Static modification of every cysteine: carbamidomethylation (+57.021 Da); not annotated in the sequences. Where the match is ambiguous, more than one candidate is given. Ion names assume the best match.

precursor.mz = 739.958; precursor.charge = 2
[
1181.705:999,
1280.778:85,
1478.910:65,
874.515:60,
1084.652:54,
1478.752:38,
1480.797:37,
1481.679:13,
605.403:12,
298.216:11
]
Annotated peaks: 874.52 [y7] | 1084.65 [y9] | 1181.71 [y10] | 1280.78 [y11] | 298.22 [b3] | 605.40 [b6] | 1478.91 [precursor]
Sequence: VVVPPLPGK[+86.0368]AFLR (35%)

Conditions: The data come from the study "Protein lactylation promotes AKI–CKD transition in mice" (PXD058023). This sample is of Mus musculus origin. Conditions of this sample: material: kidney. Enzymatic digestion was performed using trypsin. The experiment used timsTOF Pro as its mass spectrometer. Fragment m/z values are singly charged equivalents where a charge could be assigned, and as recorded otherwise.